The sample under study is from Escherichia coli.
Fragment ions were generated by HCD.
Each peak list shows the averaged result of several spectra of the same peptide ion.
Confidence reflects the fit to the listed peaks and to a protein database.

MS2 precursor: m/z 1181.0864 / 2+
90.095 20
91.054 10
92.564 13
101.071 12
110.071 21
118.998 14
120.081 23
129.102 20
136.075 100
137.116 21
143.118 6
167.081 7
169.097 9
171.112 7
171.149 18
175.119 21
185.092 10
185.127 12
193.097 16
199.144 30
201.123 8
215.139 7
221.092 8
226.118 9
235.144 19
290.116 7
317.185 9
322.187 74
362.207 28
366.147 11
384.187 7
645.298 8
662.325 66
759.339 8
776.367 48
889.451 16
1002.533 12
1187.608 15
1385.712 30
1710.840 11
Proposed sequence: VVYVCSPNNPTGQLINPQDFR
Chance of being right: 0.99
Formula: C104H161N29O32S
Intensity explained: 72%
Taxon: Escherichia coli
Residues whose order the peaks leave open: V4-S6, P7-N9, P10-T11, G12-Q13, P17-D19
Assigned peaks:
ion	m/z
y1	175.119
y2	322.187
y5	662.325
y6	776.367
y7	889.451
y8	1002.533
y10	1187.608
y12	1385.712
y15	1710.840
b2	199.144
b3	362.207
y5-17	645.298
y6-17	759.339
a2	171.149
int SP-18	167.081
int SP	185.092
int PQ	226.118
int VCS	290.116
int YVC	366.147
int PTGQ	384.187
immonium Q	101.071
immonium F	120.081
immonium Y	136.075